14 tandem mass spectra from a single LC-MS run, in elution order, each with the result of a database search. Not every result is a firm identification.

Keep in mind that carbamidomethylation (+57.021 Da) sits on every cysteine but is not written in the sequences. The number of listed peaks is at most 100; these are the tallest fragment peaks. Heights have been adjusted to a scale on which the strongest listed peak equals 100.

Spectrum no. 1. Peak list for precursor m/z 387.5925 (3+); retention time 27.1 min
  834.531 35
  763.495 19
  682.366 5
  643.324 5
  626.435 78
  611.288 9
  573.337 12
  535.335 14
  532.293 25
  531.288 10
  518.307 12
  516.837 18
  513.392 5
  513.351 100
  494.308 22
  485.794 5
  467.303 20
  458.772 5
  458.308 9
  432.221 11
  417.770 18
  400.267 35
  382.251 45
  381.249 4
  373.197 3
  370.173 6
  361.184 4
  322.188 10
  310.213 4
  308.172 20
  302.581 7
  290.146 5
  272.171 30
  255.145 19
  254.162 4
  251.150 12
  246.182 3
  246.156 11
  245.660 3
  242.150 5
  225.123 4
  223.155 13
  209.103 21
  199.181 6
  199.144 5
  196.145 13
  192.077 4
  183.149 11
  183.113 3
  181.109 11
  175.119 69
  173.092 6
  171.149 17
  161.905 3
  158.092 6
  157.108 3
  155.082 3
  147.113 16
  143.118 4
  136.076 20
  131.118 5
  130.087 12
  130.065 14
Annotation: 175.119 -> y1; 272.171 -> y2; 400.267 -> y3; 513.351 -> y4; 626.435 -> y5; 763.495 -> y6; 382.251 -> y6^2; 834.531 -> y7; 417.770 -> y7^2; 467.303 -> y8^2; 516.837 -> y9^2; 535.335 -> b5; 157.108 -> y1-H2O; 158.092 -> y1-NH3; 254.162 -> y2-H2O; 255.145 -> y2-NH3; 310.213 -> b3-NH3; 518.307 -> b5-NH3; 171.149 -> internal VV-CO; 181.109 -> internal AH-CO; 199.144 -> internal VV; 209.103 -> internal AH; 223.155 -> internal HL-CO; 251.150 -> internal HL; 308.172 -> internal VAH; 322.188 -> internal AHL
Plausible peptides: {"KVVAHLLKPR": "secure, 99%"}
Modifications: none; Molecular formula: C54H97N17O11; Taxon: Cajanus cajan; Order taken from the database: none

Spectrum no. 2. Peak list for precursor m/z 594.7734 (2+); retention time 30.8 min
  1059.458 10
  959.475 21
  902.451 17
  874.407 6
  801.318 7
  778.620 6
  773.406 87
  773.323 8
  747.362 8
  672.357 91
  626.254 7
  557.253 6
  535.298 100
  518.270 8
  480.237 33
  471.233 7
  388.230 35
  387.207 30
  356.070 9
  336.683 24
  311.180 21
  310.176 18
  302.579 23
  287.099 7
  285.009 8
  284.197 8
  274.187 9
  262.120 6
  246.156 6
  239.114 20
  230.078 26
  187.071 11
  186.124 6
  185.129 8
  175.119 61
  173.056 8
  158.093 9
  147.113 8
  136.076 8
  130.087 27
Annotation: 175.119 -> y1; 274.187 -> y2; 388.230 -> y3; 535.298 -> y4; 672.357 -> y5; 336.683 -> y5^2; 773.406 -> y6; 387.207 -> y6^2; 902.451 -> y7; 959.475 -> y8; 480.237 -> y8^2; 230.078 -> b3; 287.099 -> b4; 801.318 -> b8; 158.093 -> y1-NH3; 518.270 -> y4-NH3; 471.233 -> y8-H2O^2; 557.253 -> y10-H2O^2; 773.323 -> a8; 173.056 -> internal GD; 187.071 -> internal GE; 239.114 -> internal TH; 262.120 -> internal FN
Plausible peptides: {"GGDGETHFNVR": "secure, 99%"}
Modifications: none; Molecular formula: C49H73N17O18; Taxon: Cajanus cajan; Order taken from the database: G1-D3

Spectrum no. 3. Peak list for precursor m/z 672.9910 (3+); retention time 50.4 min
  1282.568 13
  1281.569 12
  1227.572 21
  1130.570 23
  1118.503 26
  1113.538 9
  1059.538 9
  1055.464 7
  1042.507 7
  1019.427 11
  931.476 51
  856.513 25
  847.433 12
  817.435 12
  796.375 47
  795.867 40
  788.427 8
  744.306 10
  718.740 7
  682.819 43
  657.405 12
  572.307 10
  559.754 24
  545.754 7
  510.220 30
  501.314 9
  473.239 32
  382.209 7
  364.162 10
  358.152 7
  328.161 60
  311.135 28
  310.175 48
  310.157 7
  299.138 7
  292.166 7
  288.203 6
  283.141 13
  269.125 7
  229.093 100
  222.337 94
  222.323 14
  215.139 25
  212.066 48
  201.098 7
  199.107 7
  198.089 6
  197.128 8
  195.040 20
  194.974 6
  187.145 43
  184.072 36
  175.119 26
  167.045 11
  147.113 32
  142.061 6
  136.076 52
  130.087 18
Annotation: 147.113 -> y1; 310.175 -> y2; 473.239 -> y3; 572.307 -> y4; 847.433 -> y6; 1113.538 -> y8; 1227.572 -> y9; 682.819 -> y10^2; 795.867 -> y12^2; 229.093 -> b2; 328.161 -> b3; 130.087 -> y1-NH3; 292.166 -> y2-H2O; 212.066 -> b2-NH3; 311.135 -> b3-NH3; 201.098 -> a2; 197.128 -> internal VP; 364.162 -> internal PEH; 744.306 -> internal PEHNEH; 136.076 -> imm. Y; 796.375 -> y12^2+i
Plausible peptides: {"NNVVPEHNEHFQVYYK": "secure, 99%"}
Modifications: none; Molecular formula: C92H129N25O27; Taxon: Cajanus cajan; Order taken from the database: P5-E6, E9-H10, F11-Q12
Probable second peptide in the scan: TLAQNCGVNVIR (2+, m/z 672.86): 175.119 -> y1; 215.139 -> b2; 288.203 -> y2; 501.314 -> y4; 657.405 -> y6; 817.435 -> y7; 931.476 -> y8; 1059.538 -> y9; 1130.570 -> y10

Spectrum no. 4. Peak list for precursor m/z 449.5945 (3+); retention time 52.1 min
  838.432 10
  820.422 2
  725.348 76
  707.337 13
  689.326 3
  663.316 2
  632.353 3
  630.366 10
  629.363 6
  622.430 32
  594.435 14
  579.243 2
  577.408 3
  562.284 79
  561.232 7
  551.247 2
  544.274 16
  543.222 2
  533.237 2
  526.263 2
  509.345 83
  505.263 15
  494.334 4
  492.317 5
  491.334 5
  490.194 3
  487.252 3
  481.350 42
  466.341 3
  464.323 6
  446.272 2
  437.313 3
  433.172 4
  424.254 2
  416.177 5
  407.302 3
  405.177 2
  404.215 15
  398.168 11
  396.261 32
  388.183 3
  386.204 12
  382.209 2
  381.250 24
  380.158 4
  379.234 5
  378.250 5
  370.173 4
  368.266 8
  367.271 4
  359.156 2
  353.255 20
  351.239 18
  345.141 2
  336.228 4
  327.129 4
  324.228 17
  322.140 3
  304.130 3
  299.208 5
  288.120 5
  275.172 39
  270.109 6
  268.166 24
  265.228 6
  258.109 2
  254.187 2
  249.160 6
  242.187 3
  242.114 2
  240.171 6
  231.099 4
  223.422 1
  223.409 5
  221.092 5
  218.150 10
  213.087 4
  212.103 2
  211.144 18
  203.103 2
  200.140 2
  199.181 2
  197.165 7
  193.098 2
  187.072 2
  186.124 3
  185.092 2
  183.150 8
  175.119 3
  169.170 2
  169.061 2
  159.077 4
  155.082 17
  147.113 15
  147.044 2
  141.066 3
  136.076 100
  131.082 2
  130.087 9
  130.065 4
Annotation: 147.113 -> y1; 218.150 -> y2; 275.172 -> y3; 404.215 -> y4; 505.263 -> y5; 562.284 -> y6; 725.348 -> y7; 838.432 -> y8; 186.124 -> b2; 396.261 -> b4; 509.345 -> b5; 622.430 -> b6; 130.087 -> y1-NH3; 200.140 -> y2-H2O; 386.204 -> y4-H2O; 487.252 -> y5-H2O; 544.274 -> y6-H2O; 707.337 -> y7-H2O; 820.422 -> y8-H2O; 378.250 -> b4-H2O; 379.234 -> b4-NH3; 491.334 -> b5-H2O; 492.317 -> b5-NH3; 368.266 -> a4; 481.350 -> a5; 594.435 -> a6; 131.082 -> internal GT-CO; 141.066 -> internal GT-H2O; 155.082 -> internal GP; 159.077 -> internal GT; 169.061 -> internal EG-H2O; 183.150 -> internal PL-CO; 187.072 -> internal EG; 193.098 -> internal YG-CO; 203.103 -> internal TE-CO; 211.144 -> internal PL; 213.087 -> internal TE-H2O; 221.092 -> internal YG; 231.099 -> internal TE; 258.109 -> internal EGA; 268.166 -> internal GPL; 270.109 -> internal GTE-H2O; 288.120 -> internal GTE; 304.130 -> internal YGT-H2O; 322.140 -> internal YGT; 324.228 -> internal PLI; 345.141 -> internal GTEG; 381.250 -> internal GPLI; 437.313 -> internal PLII; 136.076 -> imm. Y
Plausible peptides: {"KGPLIIYGTEGAK": "secure, 99%"}
Modifications: none; Molecular formula: C62H103N15O18; Taxon: Cajanus cajan; Order taken from the database: K1-G2, P3-L4
Probable second peptide in the scan: DKDGYHWLTGR (3+, m/z 449.89): 175.119 -> y1; 359.156 -> b3; 416.177 -> b4; 446.272 -> y4; 579.243 -> b5; 632.353 -> y5

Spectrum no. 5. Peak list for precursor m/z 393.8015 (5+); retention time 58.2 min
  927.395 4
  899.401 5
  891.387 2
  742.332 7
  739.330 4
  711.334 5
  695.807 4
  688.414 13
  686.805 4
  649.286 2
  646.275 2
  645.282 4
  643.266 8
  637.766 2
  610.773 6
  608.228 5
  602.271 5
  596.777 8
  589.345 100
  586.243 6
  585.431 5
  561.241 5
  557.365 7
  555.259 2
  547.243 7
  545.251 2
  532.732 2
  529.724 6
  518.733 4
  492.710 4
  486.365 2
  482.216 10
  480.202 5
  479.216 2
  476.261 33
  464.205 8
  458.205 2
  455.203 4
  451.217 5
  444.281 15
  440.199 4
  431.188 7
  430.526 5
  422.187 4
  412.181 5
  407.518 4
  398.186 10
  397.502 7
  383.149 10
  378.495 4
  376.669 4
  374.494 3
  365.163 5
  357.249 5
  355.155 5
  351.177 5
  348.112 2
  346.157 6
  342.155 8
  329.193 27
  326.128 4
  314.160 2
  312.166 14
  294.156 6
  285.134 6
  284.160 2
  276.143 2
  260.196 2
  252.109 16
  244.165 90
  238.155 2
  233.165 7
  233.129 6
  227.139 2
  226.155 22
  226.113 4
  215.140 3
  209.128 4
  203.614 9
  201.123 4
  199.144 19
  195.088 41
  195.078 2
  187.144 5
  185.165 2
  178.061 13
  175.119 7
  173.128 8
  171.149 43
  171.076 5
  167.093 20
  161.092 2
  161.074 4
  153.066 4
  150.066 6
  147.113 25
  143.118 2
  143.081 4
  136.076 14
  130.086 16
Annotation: 147.113 -> y1; 244.165 -> y2; 357.249 -> y3; 444.281 -> y4; 557.365 -> y5; 294.156 -> b3; 351.177 -> b4; 482.216 -> b5; 742.332 -> b7; 440.199 -> b8^2; 610.773 -> b11^2; 407.518 -> b11^3; 130.086 -> y1-NH3; 226.155 -> y2-H2O; 227.139 -> y2-NH3; 276.143 -> b3-H2O; 464.205 -> b5-H2O; 645.282 -> b12-H2O^2; 695.807 -> b13-H2O^2; 252.109 -> internal GHG; 326.128 -> internal HGM; 342.155 -> internal HFG; 383.149 -> internal GHGM; 479.216 -> internal HFGH; 545.251 -> internal PYHF; 602.271 -> internal PYHFG; 739.330 -> internal PYHFGH; 136.076 -> imm. Y
Plausible peptides: {"VGHGMPYHFGHSTISLPK": "secure, 99%"}
Modifications: none; Molecular formula: C90H133N25O23S; Taxon: Cajanus cajan; Order taken from the database: V1-H3, P6-Y7, F9-H11, S12-T13
Probable second peptide in the scan: VVIFPGR (2+, m/z 394.24): 175.119 -> y1; 199.144 -> b2; 329.193 -> y3; 476.261 -> y4; 589.345 -> y5; 688.414 -> y6

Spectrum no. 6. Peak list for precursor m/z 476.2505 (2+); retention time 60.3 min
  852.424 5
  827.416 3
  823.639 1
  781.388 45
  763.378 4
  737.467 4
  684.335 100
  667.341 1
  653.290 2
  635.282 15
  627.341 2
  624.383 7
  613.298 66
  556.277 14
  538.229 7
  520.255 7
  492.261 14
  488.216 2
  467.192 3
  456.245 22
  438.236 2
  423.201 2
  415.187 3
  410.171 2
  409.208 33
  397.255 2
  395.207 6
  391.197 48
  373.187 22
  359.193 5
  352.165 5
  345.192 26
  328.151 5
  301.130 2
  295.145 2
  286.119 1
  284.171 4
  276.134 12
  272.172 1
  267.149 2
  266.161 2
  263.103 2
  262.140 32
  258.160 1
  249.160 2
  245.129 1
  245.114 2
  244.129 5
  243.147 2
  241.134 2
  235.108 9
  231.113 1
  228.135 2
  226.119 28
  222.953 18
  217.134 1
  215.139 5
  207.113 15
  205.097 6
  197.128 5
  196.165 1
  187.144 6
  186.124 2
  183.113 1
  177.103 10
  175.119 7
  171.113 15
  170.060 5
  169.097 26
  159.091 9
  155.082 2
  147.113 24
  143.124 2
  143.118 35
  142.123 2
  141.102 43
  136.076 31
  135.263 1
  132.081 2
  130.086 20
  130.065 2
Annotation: 147.113 -> y1; 262.140 -> y2; 409.208 -> y3; 556.277 -> y4; 613.298 -> y5; 684.335 -> y6; 781.388 -> y7; 391.197 -> y7^2; 852.424 -> y8; 171.113 -> b2; 130.086 -> y1-NH3; 244.129 -> y2-H2O; 245.114 -> y2-NH3; 763.378 -> y7-H2O; 143.118 -> a2; 141.102 -> internal AP-CO; 169.097 -> internal AP; 177.103 -> internal GF-CO; 205.097 -> internal GF; 226.119 -> internal PAG; 235.108 -> internal FD-CO; 263.103 -> internal FD; 267.149 -> internal FF-CO; 276.134 -> internal AGF; 295.145 -> internal FF; 352.165 -> internal GFF; 373.187 -> internal PAGF; 410.171 -> internal FFD; 423.201 -> internal AGFF; 467.192 -> internal GFFD; 520.255 -> internal PAGFF; 635.282 -> internal PAGFFD
Plausible peptides: {"VAPAGFFDK": "secure, 99%"}
Modifications: none; Molecular formula: C46H66N10O12; Taxon: Cajanus cajan; Order taken from the database: none

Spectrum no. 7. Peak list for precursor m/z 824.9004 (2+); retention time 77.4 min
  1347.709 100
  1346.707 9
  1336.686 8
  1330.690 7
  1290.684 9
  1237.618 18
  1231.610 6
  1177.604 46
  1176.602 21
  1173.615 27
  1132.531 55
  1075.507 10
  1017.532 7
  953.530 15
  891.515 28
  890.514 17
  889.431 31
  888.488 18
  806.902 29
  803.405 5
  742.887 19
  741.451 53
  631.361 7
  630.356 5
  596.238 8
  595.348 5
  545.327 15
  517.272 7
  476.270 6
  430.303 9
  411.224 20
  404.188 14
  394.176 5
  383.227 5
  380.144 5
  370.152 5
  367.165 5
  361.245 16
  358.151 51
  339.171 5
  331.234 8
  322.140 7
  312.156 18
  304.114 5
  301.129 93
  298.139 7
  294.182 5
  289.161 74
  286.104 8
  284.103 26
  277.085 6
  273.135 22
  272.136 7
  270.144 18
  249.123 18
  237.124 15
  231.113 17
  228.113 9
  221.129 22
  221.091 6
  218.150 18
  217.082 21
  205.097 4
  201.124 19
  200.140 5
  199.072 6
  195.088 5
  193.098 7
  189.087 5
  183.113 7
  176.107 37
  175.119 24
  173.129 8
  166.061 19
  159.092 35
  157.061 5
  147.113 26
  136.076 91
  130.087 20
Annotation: 147.113 -> y1; 218.150 -> y2; 331.234 -> y3; 430.303 -> y4; 545.327 -> y5; 741.451 -> y7; 888.488 -> y8; 1017.532 -> y9; 1237.618 -> y11; 249.123 -> b2; 130.087 -> y1-NH3; 200.140 -> y2-H2O; 201.124 -> y2-NH3; 953.530 -> y9-CH4SO; 1173.615 -> y11-CH4SO; 1336.686 -> y12-CH4SO; 231.113 -> b2-H2O; 394.176 -> b3-H2O; 221.129 -> a2; 312.156 -> internal PVD; 322.140 -> internal TYG; 411.224 -> internal PVDV; 595.348 -> internal PVDVLA; 136.076 -> imm. Y
Plausible peptides: {"FTYGYEM(ox)PVDVLAK": "secure, 99%"}
Modifications: oxidation on M7; Molecular formula: C77H113N15O23S; Order taken from the database: F1-T2, G4-Y5, P8-V9
Probable second peptide in the scan: YHGIGNDFILIDNR (2+, m/z 823.92): 175.119 -> y1; 289.161 -> y2; 301.129 -> b2; 358.151 -> b3; 404.188 -> y3; 517.272 -> y4; 630.356 -> y5; 890.514 -> y7; 1176.602 -> y10; 1346.707 -> y12

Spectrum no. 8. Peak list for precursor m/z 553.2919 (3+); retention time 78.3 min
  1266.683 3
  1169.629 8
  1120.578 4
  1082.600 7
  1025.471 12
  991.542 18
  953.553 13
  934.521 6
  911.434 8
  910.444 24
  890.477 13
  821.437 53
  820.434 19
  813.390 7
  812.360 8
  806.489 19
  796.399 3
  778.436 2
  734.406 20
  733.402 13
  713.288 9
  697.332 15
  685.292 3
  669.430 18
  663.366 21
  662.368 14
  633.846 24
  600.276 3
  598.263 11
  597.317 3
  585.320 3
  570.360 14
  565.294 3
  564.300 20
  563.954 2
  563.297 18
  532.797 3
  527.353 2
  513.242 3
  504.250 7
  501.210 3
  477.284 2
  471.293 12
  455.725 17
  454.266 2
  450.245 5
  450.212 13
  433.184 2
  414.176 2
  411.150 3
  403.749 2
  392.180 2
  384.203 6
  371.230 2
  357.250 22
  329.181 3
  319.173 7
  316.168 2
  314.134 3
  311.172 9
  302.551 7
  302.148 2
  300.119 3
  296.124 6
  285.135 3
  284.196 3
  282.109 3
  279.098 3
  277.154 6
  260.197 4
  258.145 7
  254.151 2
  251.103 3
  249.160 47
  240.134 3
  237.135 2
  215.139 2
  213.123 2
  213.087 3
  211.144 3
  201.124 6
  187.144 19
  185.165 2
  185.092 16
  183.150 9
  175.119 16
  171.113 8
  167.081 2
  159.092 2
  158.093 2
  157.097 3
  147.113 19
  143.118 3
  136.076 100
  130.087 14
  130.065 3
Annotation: 147.113 -> y1; 260.197 -> y2; 357.250 -> y3; 471.293 -> y4; 570.360 -> y5; 669.430 -> y6; 806.489 -> y7; 403.749 -> y7^2; 953.553 -> y8; 477.284 -> y8^2; 1082.600 -> y9; 1169.629 -> y10; 585.320 -> y10^2; 1266.683 -> y11; 633.846 -> y11^2; 277.154 -> b2; 392.180 -> b3; 130.087 -> y1-NH3; 454.266 -> y4-NH3; 532.797 -> y9-H2O^2; 249.160 -> a2; 282.109 -> internal DPS-H2O; 296.124 -> internal PSE-H2O; 300.119 -> internal DPS; 311.172 -> internal VNP; 314.134 -> internal PSE; 384.203 -> internal FHV; 414.176 -> internal EFH; 450.245 -> internal HVVN; 501.210 -> internal SEFH; 513.242 -> internal EFHV; 598.263 -> internal PSEFH; 697.332 -> internal PSEFHV; 136.076 -> imm. Y
Plausible peptides: {"LYDPSEFHVVNPLK": "secure, 99%"}
Modifications: none; Molecular formula: C78H116N18O22; Taxon: Cajanus cajan; Order taken from the database: L1-Y2
Probable second peptide in the scan: LGLSAVIMGSR (2+, m/z 552.32): 171.113 -> b2; 175.119 -> y1; 284.196 -> b3; 319.173 -> y3; 371.230 -> b4; 450.212 -> y4; 563.297 -> y5; 662.368 -> y6; 733.402 -> y7; 820.434 -> y8

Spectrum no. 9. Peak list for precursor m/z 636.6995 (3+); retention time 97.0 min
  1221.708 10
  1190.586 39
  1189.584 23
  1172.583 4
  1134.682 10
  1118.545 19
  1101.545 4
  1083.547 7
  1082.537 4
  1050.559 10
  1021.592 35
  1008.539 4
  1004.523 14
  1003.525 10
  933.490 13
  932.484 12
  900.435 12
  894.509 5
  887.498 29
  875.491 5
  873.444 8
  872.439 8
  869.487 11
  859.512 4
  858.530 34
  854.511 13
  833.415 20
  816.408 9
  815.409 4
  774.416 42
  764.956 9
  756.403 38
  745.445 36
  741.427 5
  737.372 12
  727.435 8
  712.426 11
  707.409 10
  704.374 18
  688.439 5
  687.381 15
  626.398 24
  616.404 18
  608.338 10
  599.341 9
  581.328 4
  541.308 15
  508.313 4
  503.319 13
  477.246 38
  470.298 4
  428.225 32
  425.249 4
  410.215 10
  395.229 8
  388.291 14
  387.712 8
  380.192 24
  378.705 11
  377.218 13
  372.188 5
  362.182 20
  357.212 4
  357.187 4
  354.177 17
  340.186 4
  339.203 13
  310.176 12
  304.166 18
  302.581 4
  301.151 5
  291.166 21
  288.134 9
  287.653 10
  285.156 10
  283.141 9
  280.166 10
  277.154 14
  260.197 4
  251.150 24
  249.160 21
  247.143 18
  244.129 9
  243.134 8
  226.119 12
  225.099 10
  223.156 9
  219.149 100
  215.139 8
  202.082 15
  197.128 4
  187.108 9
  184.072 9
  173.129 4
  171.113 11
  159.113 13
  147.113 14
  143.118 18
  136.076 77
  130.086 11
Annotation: 147.113 -> y1; 260.197 -> y2; 388.291 -> y3; 503.319 -> y4; 616.404 -> y5; 745.445 -> y6; 858.530 -> y7; 1021.592 -> y8; 1134.682 -> y9; 1221.708 -> y10; 764.956 -> y13^2; 251.150 -> b2; 380.192 -> b3; 477.246 -> b4; 287.653 -> b5^2; 687.381 -> b6; 774.416 -> b7; 387.712 -> b7^2; 887.498 -> b8; 1050.559 -> b9; 130.086 -> y1-NH3; 727.435 -> y6-H2O; 362.182 -> b3-H2O; 756.403 -> b7-H2O; 378.705 -> b7-H2O^2; 869.487 -> b8-H2O; 223.156 -> a2; 215.139 -> internal LE-CO; 243.134 -> internal LE; 244.129 -> internal DK; 249.160 -> internal IY-CO; 277.154 -> internal IY; 340.186 -> internal LEP; 357.212 -> internal LDK; 395.229 -> internal PPLS; 470.298 -> internal LDKL; 508.313 -> internal PPLSI; 136.076 -> imm. Y
Plausible peptides: {"HLEPPLSIYLELDKLK": "secure, 99%"}
Modifications: none; Molecular formula: C90H146N20O25; Taxon: Cajanus cajan; Order taken from the database: H1-L2

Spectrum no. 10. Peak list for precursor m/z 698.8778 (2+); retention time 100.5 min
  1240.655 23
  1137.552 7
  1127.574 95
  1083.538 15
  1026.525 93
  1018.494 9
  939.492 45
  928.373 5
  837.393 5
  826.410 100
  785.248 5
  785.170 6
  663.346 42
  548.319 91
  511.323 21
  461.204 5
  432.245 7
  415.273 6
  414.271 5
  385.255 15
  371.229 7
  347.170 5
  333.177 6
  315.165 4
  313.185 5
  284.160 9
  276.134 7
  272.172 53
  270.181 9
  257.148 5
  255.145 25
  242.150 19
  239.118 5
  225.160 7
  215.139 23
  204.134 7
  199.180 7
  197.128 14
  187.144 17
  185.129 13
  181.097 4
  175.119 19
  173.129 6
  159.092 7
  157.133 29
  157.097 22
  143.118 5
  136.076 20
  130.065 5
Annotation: 175.119 -> y1; 272.172 -> y2; 385.255 -> y3; 548.319 -> y4; 663.346 -> y5; 826.410 -> y6; 939.492 -> y7; 1026.525 -> y8; 1127.574 -> y9; 1240.655 -> y10; 157.097 -> b2; 270.181 -> b3; 371.229 -> b4; 255.145 -> y2-NH3; 187.144 -> internal LT-CO; 197.128 -> internal LT-H2O; 215.139 -> internal LT; 136.076 -> imm. Y
Plausible peptides: {"GVLTSLYDYIPR": "secure, 99%"}
Modifications: none; Molecular formula: C65H101N15O19; Taxon: Cajanus cajan; Order taken from the database: G1-V2

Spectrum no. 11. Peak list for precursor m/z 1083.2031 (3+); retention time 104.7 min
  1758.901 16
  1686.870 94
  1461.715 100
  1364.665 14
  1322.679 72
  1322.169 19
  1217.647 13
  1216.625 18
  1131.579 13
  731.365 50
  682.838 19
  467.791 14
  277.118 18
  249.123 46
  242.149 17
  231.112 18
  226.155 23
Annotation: 1364.665 -> y12; 682.838 -> y12^2; 1461.715 -> y13; 731.365 -> y13^2; 1686.870 -> y15; 1131.579 -> y21^2; 1216.625 -> y23^2; 1322.169 -> y25^2; 277.118 -> b2; 249.123 -> a2; 226.155 -> internal PK
Plausible peptides: {"EFVDNPNGLFSAQAAPKPPPAMYTIVEGMR": "uncertain, 60%", "none of these": "uncertain, 40%"}

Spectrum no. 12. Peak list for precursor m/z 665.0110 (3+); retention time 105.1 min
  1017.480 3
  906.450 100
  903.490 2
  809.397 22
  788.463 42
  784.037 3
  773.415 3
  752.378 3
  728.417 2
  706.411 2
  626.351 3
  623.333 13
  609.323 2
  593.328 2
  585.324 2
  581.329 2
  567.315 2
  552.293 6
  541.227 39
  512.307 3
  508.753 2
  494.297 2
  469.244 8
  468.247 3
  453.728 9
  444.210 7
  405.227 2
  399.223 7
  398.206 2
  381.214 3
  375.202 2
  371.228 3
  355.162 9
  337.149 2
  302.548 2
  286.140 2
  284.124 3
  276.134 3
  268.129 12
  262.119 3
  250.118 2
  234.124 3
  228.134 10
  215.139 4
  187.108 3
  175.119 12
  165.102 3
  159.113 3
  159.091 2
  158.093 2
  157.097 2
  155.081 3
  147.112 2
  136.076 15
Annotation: 175.119 -> y1; 405.227 -> y3; 552.293 -> y4; 623.333 -> y5; 752.378 -> y6; 809.397 -> y7; 906.450 -> y8; 453.728 -> y8^2; 187.108 -> b2; 585.324 -> b6; 158.093 -> y1-NH3; 1017.480 -> y9-NH3; 508.753 -> y9-H2O^2; 567.315 -> b6-H2O; 159.113 -> a2; 155.081 -> internal PG; 215.139 -> internal TI; 228.134 -> internal LN; 234.124 -> internal NF-CO; 262.119 -> internal NF; 268.129 -> internal PST-H2O; 276.134 -> internal FQ; 284.124 -> internal PGE; 286.140 -> internal PST; 355.162 -> internal PGEA; 375.202 -> internal LNF; 399.223 -> internal PSTI; 512.307 -> internal PSTIL; 626.351 -> internal PSTILN
Plausible peptides: {"VSPSTILNFQPGEAFMVR": "secure, 99%"}
Modifications: none; Molecular formula: C90H141N23O26S; Taxon: Cajanus cajan; Order taken from the database: V1-S2, P3-I6, L7-Q10, M16-V17

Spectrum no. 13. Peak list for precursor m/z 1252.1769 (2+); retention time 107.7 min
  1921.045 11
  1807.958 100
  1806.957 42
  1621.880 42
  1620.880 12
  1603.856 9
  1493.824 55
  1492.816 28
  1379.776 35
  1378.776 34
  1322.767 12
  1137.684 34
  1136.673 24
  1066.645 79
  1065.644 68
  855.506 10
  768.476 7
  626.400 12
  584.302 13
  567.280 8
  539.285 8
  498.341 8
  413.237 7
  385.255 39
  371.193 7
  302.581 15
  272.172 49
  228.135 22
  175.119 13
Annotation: 175.119 -> y1; 272.172 -> y2; 385.255 -> y3; 498.341 -> y4; 626.400 -> y5; 768.476 -> y7; 855.506 -> y8; 1065.644 -> y10; 1136.673 -> y11; 1378.776 -> y14; 1492.816 -> y15; 1620.880 -> y16; 1806.957 -> y17; 228.135 -> b2; 584.302 -> b6; 1603.856 -> y16-NH3; 567.280 -> b6-NH3; 371.193 -> internal ADAI; 1066.645 -> y10+i; 1379.776 -> y14+i
Plausible peptides: {"LNVADAIWQNGANAPLSAAQILPR": "secure, 99%"}
Modifications: none; Molecular formula: C111H179N33O33; Order taken from the database: L1-N2, V3-A6, G11-N13, P15-L16

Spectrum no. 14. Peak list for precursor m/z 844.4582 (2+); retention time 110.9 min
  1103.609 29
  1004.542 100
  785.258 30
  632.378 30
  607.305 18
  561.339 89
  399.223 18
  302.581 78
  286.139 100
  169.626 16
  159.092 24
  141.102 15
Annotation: 561.339 -> y5; 632.378 -> y6; 1004.542 -> y10; 1103.609 -> y11; 286.139 -> b3; 399.223 -> b4; 159.092 -> imm. W
Plausible peptides: {"DGILWVGSIDAPFVAK": "probable, 90%"}
Modifications: none; Molecular formula: C80H122N18O22; Taxon: Cajanus cajan; Order taken from the database: D1-I3, G7-D10, P12-K16

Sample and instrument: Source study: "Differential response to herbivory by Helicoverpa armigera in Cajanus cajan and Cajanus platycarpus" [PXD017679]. Species sampled: Cajanus cajan. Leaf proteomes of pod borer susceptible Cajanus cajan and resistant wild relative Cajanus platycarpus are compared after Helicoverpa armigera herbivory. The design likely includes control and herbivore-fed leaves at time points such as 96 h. Sample details: material: leaf. Digestion: trypsin. MS instrument: Q Exactive HF.